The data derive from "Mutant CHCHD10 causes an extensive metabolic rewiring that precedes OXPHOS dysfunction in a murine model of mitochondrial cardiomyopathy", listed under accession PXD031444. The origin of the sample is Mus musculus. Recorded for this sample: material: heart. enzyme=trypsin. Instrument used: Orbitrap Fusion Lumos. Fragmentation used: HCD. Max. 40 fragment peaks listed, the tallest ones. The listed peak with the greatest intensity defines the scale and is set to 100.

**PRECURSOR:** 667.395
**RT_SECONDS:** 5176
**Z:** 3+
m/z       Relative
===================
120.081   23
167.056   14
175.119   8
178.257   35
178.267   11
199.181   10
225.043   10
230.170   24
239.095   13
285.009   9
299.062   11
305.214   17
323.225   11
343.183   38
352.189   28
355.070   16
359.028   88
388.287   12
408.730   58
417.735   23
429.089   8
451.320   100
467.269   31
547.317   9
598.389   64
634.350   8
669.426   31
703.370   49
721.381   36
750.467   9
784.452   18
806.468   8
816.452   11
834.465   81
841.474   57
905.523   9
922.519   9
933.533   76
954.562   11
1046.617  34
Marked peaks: 451.320 y1, 598.389 y2, 669.426 y3, 784.452 y4, 841.474 y5, 954.562 y6, 547.317 b2, 634.350 b3, 721.381 b4, 834.465 b5, 933.533 b6, 1046.617 b7, 703.370 b4-H2O, 816.452 b5-H2O, 806.468 a5, 120.081 imm F, 305.214 intact tag
Suggested sequence: (+304.21)-NQSSLVLIGDAFK(+304.21)
Chance of being right: 0.99
Lower-ranked matches: none found
Modified residues: a TMTpro tag on the N-terminus and a TMTpro tag on K13
Calculated mass: 1999.1599 Da
Explained intensity: 57%
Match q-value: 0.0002
Source protein: Myomesin 2 (Myom2, Q14BI5)
Protein's organism: Mus musculus
Residues whose order the peaks leave open: N1-Q2